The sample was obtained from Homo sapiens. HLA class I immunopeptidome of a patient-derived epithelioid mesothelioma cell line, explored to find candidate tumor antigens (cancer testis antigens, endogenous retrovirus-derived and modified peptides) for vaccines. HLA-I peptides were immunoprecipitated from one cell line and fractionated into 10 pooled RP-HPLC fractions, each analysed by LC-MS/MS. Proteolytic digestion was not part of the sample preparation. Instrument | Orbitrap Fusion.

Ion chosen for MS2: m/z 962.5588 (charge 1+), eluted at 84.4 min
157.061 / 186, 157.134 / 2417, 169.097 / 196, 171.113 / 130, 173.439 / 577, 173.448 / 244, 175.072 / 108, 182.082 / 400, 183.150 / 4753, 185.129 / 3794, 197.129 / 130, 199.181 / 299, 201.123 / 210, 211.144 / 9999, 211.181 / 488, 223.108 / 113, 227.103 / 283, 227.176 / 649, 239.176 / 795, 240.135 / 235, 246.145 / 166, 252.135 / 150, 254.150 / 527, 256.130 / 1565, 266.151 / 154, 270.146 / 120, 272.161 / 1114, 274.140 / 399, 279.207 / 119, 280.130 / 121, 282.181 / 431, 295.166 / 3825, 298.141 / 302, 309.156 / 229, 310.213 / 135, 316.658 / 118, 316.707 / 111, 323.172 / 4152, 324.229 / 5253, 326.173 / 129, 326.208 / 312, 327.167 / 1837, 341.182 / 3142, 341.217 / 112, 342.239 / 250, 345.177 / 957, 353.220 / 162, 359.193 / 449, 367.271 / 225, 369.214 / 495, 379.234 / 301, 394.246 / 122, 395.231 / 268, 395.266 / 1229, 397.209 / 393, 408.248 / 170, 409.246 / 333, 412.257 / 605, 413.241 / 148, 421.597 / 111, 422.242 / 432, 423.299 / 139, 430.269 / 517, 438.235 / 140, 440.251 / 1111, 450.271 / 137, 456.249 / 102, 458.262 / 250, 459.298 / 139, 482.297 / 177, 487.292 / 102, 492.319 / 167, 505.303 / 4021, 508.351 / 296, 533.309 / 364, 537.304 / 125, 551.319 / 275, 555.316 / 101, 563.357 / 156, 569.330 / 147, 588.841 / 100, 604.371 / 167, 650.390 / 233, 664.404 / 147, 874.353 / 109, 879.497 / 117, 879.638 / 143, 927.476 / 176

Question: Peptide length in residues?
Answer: Residues: 9.

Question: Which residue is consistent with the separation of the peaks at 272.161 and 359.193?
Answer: The interval measures 87.032 and matches serine (S), residue mass 87.032.

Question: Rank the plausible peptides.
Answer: AISSVPLLY
Match probability: 0.99

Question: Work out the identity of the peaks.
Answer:
157.134  a2
182.082  y1
185.129  b2
256.130  internal SSV-H2O
272.161  b3
274.140  internal SSV
295.166  y2
310.213  internal VPL
324.229  internal PLL
341.182  b4-H2O
359.193  b4
408.248  y3
423.299  internal VPLL
430.269  a5
440.251  b5-H2O
458.262  b5
487.292  y4-H2O
505.303  y4
537.304  b6-H2O
555.316  b6
604.371  y5
650.390  b7-H2O

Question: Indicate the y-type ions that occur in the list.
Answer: y1, y2, y3, y4 and y5.

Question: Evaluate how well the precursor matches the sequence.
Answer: We calculate m/z 962.5557, so the error is +3.2 ppm.